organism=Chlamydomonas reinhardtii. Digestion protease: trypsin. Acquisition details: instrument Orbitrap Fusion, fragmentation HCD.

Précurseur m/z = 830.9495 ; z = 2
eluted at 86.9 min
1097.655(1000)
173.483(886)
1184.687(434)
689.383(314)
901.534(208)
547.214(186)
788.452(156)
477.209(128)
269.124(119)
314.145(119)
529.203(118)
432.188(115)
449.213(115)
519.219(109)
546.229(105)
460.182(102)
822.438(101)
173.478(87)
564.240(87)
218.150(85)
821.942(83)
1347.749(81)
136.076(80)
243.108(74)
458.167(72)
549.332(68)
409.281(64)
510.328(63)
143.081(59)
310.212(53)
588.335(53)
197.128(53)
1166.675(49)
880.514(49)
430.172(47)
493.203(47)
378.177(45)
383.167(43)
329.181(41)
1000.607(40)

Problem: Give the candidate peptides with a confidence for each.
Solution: AAGNYSPVLVTQLEAK, probability 0.99

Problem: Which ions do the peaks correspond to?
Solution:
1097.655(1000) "y10"
173.483(886) "?"
1184.687(434) "y11"
689.383(314) "y6"
901.534(208) "y8"
547.214(186) "b6-NH3"
788.452(156) "y7"
477.209(128) "b5"
269.124(119) "?"
314.145(119) "b4"
529.203(118) "?"
432.188(115) "?"
449.213(115) "a5"
519.219(109) "?"
546.229(105) "b6-H2O"
460.182(102) "b5-NH3"
822.438(101) "p-NH3²⁺"
173.478(87) "?"
564.240(87) "b6"
218.150(85) "y2"
821.942(83) "p-H2O²⁺"
1347.749(81) "y12"
136.076(80) "imm(Y)"
243.108(74) "internal AGN"
458.167(72) "?"
549.332(68) "y10²⁺"
409.281(64) "internal PVLV"
510.328(63) "internal PVLVT"
143.081(59) "b2"
310.212(53) "internal PVL"
588.335(53) "y5"
197.128(53) "internal PV"
1166.675(49) "y11-H2O"
880.514(49) "?"
430.172(47) "?"
493.203(47) "?"
378.177(45) "?"
383.167(43) "?"
329.181(41) "y3-H2O"
1000.607(40) "y9"